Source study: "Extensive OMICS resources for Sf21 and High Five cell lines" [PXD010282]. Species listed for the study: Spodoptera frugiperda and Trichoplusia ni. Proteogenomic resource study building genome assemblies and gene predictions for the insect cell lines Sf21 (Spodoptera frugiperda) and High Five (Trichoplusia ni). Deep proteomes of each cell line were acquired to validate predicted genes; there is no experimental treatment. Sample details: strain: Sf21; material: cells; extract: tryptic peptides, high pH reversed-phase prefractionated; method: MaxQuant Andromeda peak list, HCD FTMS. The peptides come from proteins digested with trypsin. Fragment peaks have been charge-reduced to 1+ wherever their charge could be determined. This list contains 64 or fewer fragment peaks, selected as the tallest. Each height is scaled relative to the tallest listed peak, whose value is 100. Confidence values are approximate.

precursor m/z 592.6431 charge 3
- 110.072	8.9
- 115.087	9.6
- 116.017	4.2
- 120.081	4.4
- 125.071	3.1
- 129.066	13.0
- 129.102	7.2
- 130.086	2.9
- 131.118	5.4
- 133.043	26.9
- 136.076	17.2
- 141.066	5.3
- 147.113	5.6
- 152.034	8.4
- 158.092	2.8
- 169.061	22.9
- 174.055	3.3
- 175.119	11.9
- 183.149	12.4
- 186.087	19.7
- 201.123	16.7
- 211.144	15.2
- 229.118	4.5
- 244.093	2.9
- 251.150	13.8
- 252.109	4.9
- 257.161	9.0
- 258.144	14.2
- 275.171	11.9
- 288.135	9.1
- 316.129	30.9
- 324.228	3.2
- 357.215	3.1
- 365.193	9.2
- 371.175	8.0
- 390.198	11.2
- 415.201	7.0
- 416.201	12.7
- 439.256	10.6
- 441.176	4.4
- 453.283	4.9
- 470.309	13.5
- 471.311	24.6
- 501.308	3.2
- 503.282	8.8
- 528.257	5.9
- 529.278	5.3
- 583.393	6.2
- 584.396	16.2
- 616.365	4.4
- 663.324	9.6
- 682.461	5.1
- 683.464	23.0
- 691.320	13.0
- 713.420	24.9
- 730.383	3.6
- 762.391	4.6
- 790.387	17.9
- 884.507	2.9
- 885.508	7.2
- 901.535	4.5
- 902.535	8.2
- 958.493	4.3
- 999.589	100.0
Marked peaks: 147.113 y1 +K | 275.171 y2 +Q | 390.198 y3 +D | 503.282 y4 +I | 616.365 y5 +L | 713.420 y6 +P | 357.215 y6^2 | 251.150 b2 +LH | 365.193 b3 +N | 528.257 b4 +Y | 691.320 b5 +Y | 790.387 b6 +V | 129.102 y1-H2O | 130.086 y1-NH3 | 257.161 y2-H2O | 258.144 y2-NH3 | 663.324 a5 | 762.391 a6 | 324.228 internal PLI | 371.175 internal LC(cam)P | 439.256 internal PLID | 441.176 internal NYY | 110.072 imm H | 133.043 imm C(cam) | 136.076 imm Y
Peptide matches:
* LHNYYVLC(cam)PLIDQK	99%
PTMs: carbamidomethylation on C8 | Backbone bonds with an ion: 11 of 13 | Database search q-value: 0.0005 | Stretches of unproven order: L1-H2, L7-C8